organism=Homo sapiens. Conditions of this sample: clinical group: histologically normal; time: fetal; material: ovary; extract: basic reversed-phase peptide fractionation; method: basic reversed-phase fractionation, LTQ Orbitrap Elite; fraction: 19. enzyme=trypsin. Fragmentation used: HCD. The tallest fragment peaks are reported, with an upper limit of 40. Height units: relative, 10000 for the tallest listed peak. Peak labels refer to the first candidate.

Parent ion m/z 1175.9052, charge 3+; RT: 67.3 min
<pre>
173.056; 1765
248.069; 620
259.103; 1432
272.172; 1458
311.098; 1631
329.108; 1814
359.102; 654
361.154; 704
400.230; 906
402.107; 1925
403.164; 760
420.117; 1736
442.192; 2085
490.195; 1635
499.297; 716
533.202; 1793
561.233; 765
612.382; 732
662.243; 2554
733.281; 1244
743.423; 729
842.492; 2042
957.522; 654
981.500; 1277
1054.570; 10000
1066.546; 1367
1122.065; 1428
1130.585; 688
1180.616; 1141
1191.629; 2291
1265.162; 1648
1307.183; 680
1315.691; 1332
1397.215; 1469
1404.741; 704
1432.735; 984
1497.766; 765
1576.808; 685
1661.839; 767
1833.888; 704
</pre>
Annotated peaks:
272.172 → y2+ +PR
400.230 → y3+ +Q
499.297 → y4+ +V
612.382 → y5+ +L
743.423 → y6+ +M
842.492 → y7+ +V
957.522 → y8+ +D
1054.570 → y9+ +P
1191.629 → y10+ +H
1404.741 → y12+ +NV
1661.839 → y14+ +QE
1833.888 → y16+ +GD
981.500 → y17++ +K
1066.546 → y19++ +GL
1130.585 → y20++ +Q
1265.162 → y23++ +GIV
1315.691 → y24++ +T
1397.215 → y25++ +Y
1432.735 → y26++ +A
173.056 → b1+ +[Carbamyl]-E
420.117 → b3+ +SC[Carbamidomethyl]
533.202 → b4+ +L
662.243 → b5+ +E
733.281 → b6+ +A
1122.065 → y20-NH3++
1307.183 → y24-NH3++
402.107 → b3-H2O+
248.069 → int(SC[Carbamidomethyl])
361.154 → int(SC[Carbamidomethyl]L)
403.164 → int(C[Carbamidomethyl]LE)
490.195 → int(SC[Carbamidomethyl]LE)
Best match: [Carbamyl]-ESC[Carbamidomethyl]LEAYTGIVQGLKGDQENVHPDVMLVQPR
Posterior probability: 99%
Modified residues: carbamylation on the N-terminus and carbamidomethylation on C3
Molecular formula: C150H241N43O51S2
Share of listed intensity explained: 81%
Bond coverage: 22 of 30
Source protein: Importin subunit beta-1 (KPNB1, Q14974)
Precursor neutral mass: 3524.694 Da